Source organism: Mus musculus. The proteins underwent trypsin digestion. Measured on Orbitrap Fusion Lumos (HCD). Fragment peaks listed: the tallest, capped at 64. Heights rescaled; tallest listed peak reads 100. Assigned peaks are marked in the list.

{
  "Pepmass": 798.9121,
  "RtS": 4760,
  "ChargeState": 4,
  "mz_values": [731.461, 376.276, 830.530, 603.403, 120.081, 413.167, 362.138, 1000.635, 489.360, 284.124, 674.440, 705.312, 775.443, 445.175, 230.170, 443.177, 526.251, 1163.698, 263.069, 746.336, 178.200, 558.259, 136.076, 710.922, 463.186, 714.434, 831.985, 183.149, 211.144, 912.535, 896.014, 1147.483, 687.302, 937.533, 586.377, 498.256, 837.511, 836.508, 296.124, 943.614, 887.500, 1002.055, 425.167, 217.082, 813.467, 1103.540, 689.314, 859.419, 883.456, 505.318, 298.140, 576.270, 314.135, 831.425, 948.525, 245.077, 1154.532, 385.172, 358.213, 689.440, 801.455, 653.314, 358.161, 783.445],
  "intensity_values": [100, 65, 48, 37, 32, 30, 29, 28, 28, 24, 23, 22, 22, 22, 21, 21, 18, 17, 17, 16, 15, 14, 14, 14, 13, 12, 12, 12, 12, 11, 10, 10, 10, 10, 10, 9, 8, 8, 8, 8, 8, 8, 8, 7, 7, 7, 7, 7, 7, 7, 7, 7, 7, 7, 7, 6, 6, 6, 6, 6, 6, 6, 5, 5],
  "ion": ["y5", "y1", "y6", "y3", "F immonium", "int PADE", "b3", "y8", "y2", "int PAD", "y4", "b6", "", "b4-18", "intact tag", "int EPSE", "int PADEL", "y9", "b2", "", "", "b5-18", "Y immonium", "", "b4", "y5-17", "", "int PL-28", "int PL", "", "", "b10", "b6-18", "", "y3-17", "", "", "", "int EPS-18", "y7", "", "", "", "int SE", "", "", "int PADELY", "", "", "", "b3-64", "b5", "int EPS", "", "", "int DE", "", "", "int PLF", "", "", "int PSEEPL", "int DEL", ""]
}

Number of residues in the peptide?
Peptide length = 27 residues.

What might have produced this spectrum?
M(ox)DVTIEPSEEPLFPADELYGIVGANLK(tmt)
P(correct): 99%

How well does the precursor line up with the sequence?
Taking 798.9110 as the calculated m/z, the error equals +1.3 ppm.

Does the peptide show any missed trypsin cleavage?
No.